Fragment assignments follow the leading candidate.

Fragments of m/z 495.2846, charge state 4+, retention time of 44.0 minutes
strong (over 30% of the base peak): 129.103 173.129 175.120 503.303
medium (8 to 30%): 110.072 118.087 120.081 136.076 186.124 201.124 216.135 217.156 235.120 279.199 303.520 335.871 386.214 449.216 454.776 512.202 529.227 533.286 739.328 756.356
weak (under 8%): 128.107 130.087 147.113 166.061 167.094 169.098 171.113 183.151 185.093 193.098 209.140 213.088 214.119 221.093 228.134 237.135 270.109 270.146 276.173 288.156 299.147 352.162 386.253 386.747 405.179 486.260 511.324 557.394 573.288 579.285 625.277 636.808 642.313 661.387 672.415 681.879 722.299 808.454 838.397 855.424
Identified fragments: y1 +R 175.12 | y4 +IIR 557.39 | y4++ 279.20 | y5 +D 672.42 | y7++ +HV 454.78 | y7+++ 303.52 | y8++ +P 503.30 | y8+++ 335.87 | y11++ +LED 681.88 | b2 +SL 201.12 | b3 +S 288.16 | b3-H2O 270.15 | a2 173.13 | int. DP-CO 185.09 | int. HV-CO 209.14 | int. DP 213.09 | int. SK 216.14 | int. PH 235.12 | int. HV 237.14 | int. HVD 352.16 | int. DPHV 449.22 | int. KLED 486.26 | H immonium 110.07
Rank 1: SLSLSKLEDPHVDIIRR
How sure: confident
Modified residues: none
Elemental formula: C86H148N26O27
Monoisotopic mass: 1977.1007 Da
Mass error: +4.3 ppm
Matched intensity: 54%
Bonds covered: 8 of 16
Protein match: Transmembrane protein 43 (TMEM43, Q9BTV4)
Residues: 205-221
Protein's organism: Homo sapiens
Neutral mass: 1977.109 Da
Residues the ladder does not order: S1-L2, L4-K6, L7-D9, H11-V12, I14-R16

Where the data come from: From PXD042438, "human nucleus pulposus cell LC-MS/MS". In terms of species, the sample is from Homo sapiens. NP-40 lysis, co-immunoprecipitation with anti-TFEB antibody and protein A/G beads, SDS-PAGE, in-gel alkylation and tryptic digestion; LC-MS/MS on Q Exactive, searched with Proteome Discoverer 1.4/Mascot for lysine monomethylation. Sample conditions: material: nucleus pulposus cells; extract: co-immunoprecipitate, SDS-PAGE in-gel digest. The sample was digested using trypsin. Acquisition details: instrument Q Exactive, fragmentation HCD.